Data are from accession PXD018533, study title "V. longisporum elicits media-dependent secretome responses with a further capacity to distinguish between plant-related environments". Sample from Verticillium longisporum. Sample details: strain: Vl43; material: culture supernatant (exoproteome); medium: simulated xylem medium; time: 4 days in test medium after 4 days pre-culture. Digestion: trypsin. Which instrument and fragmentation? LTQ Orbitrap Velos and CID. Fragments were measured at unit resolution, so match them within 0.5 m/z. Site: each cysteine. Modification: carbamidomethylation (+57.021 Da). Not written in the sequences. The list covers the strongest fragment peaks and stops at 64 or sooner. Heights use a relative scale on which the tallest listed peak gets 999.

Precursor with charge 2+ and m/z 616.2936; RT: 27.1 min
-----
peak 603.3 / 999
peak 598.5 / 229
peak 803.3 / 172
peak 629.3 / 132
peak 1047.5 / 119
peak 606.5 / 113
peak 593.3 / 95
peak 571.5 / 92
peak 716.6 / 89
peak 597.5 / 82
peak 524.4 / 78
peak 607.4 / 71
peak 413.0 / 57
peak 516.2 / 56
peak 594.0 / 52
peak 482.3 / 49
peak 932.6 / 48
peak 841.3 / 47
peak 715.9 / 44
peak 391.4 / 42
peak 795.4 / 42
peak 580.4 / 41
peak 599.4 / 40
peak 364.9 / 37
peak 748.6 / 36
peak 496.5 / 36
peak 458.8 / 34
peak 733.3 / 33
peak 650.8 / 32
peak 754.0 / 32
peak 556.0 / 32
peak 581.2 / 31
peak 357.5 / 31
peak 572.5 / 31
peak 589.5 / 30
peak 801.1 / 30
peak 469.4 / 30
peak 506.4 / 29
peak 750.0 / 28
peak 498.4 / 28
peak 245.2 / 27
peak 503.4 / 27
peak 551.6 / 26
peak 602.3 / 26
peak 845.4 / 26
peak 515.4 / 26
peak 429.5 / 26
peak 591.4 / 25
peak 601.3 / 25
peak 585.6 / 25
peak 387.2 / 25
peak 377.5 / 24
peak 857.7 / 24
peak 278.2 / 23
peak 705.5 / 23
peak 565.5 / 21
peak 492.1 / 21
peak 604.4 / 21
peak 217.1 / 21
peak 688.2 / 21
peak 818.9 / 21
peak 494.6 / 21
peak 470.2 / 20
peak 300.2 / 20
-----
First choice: ALDESLPN(deam)SER
Probability: 98%
Runners-up: none
Elemental formula: C50H82N14O22 | Mass error: -0.1 ppm | Bond coverage: 7 of 10 | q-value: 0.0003 | Observed mass: 1230.573 Da | Order not fixed by the main ion series: A1-L2, S9-R11
Explained peaks:
ion	m/z
y3	391.4
y4	506.4
y5	603.3
y6	716.6
y7	803.3
y8	932.6
y9	1047.5
b3	300.2
b5	516.2
b6	629.3
b5-H2O	498.4
y5 M+1	604.4